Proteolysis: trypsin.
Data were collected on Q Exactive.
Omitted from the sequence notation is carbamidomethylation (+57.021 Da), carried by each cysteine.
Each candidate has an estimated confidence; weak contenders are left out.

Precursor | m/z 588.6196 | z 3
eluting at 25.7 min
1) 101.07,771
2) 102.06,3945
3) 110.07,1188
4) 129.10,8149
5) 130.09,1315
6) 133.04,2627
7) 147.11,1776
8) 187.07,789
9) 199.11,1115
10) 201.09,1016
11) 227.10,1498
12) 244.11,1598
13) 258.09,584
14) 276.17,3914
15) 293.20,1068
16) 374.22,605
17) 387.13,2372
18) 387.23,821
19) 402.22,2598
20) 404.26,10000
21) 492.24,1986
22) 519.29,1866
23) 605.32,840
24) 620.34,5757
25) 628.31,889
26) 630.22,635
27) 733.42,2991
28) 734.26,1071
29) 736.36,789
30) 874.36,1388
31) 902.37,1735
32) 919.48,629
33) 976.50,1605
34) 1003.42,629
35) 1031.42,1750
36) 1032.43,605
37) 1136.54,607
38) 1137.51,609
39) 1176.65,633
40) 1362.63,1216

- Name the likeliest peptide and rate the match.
  KICPECGGELTDTRK
How sure: 99%

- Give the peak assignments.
  102.06 = immonium E | 129.10 = y1-H2O | 130.09 = y1-NH3 | 133.04 = immonium C(cam) | 147.11 = y1 | 187.07 = int. GE | 199.11 = int. PE-CO | 227.10 = int. PE | 258.09 = int. CP | 374.22 = a3 | 387.13 = int. CPE | 387.23 = y3-NH3 | 402.22 = b3 | 404.26 = y3 | 519.29 = y4 | 620.34 = y5 | 628.31 = b5 | 630.22 = int. PECGGE | 733.42 = y6 | 919.48 = y8 | 976.50 = y9 | 1136.54 = y10 | 1362.63 = y12

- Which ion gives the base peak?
  m/z 404.26, ion y3, the last 3 residues (TRK), charge 1+.

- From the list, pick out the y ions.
  y1, y3, y4, y5, y6, y8, y9, y10 and y12.